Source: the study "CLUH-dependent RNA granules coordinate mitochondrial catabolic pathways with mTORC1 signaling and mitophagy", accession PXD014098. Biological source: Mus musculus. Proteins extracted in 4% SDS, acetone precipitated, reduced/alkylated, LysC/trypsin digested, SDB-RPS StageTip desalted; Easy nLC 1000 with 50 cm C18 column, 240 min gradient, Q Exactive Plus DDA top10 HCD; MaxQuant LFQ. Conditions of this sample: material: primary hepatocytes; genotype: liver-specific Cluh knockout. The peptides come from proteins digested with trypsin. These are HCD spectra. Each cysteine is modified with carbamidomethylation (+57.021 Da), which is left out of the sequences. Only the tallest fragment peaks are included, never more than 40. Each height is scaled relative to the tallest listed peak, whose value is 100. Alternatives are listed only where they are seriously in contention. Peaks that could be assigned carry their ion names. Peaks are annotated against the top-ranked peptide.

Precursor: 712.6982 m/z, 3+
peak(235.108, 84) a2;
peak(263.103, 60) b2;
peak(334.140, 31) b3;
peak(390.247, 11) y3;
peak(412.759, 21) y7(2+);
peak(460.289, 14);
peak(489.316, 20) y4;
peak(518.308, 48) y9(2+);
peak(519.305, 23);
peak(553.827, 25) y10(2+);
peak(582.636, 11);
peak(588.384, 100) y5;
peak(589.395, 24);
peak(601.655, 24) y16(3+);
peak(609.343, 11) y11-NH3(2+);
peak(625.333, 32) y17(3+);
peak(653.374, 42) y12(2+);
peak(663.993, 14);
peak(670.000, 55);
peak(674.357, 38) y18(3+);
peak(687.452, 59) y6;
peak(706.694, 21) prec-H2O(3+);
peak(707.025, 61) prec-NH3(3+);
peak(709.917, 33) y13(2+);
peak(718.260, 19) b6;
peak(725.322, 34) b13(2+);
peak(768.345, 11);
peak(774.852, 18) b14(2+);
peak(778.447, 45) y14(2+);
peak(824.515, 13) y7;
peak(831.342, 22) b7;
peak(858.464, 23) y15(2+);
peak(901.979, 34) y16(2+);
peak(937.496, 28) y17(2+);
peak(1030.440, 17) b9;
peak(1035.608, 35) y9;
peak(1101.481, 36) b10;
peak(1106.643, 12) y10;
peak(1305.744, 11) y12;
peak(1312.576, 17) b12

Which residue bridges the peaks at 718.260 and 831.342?
For a gap of 113.082, the match is leucine or isoleucine (L/I), with residue mass 113.084.

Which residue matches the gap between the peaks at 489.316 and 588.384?
Gap: 99.068 | Match: valine (V) | Residue mass: 99.068

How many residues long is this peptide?
19 residues.

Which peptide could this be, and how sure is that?
DFASCHLAQAPNHVVVSRK - firm